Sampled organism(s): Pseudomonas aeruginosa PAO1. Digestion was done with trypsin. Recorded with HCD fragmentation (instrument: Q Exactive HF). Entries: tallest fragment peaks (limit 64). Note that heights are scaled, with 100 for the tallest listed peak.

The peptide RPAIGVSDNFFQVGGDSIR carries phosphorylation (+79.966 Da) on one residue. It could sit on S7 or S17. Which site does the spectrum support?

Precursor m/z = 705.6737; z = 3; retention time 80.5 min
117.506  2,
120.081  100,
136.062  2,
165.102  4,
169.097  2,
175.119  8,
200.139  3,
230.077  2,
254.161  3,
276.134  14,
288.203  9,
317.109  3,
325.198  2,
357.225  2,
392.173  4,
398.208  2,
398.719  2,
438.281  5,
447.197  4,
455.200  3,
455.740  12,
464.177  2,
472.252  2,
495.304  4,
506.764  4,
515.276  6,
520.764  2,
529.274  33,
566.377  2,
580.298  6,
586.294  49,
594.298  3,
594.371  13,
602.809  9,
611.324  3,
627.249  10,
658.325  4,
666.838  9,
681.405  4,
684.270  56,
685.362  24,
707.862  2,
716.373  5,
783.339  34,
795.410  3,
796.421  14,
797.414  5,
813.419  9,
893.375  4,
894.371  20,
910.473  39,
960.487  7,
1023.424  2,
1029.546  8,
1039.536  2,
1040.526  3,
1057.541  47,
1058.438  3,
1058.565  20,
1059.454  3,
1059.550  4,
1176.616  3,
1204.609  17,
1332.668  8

Fits S17, not S7: y(6) at 684.270, b(9) at 910.473 and b(10) at 1057.541. The site turns out to be S17: RPAIGVSDNFFQVGGDS(ph)IR.

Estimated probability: 0.99
Assigned peaks:
| m/z | ion |
|---|---|
| 120.081 | immonium F |
| 684.270 | y(6) |
| 586.294 | y(6)-H3PO4 |
| 1057.541 | b(10) |
| 910.473 | b(9) |
| 783.339 | y(7) |
| 529.274 | b(10)^2 |
| 685.362 | y(7)-H3PO4 |
| 894.371 | y(8)-NH3 |
| 1204.609 | b(11) |
| 276.134 | internal FQ |
| 594.371 | b(6) |
| 455.740 | b(9)^2 |
| 627.249 | y(5) |
| 288.203 | y(2) |
| 813.419 | y(8)-H3PO4 |
| 602.809 | b(11)^2 |
| 666.838 | b(12)^2 |
| 1029.546 | a(10) |
| 1332.668 | b(12) |
| 175.119 | y(1) |
| 960.487 | y(9)-H3PO4 |
| 438.281 | b(4) |
| 716.373 | b(13)^2 |
| 495.304 | b(5) |
| 681.405 | b(7) |
| 658.325 | b(12)-NH3^2 |
| 447.197 | y(8)-H2O^2 |
| 392.173 | y(7)^2 |
| 317.109 | internal SDN |
| 455.200 | y(3) |
| 594.298 | b(11)-NH3^2 |
| 1176.616 | a(11) |
| 254.161 | b(2) |
| 472.252 | y(4)-H3PO4 |
| 520.764 | b(10)-NH3^2 |
| 398.719 | b(8)^2 |
| 1039.536 | b(10)-H2O |
| 169.097 | internal PA |
| 357.225 | y(3)-H3PO4 |
| 230.077 | internal DN |
| 325.198 | b(3) |
| 464.177 | internal SDNF |
| 566.377 | a(6) |
| 707.862 | b(13)-NH3^2 |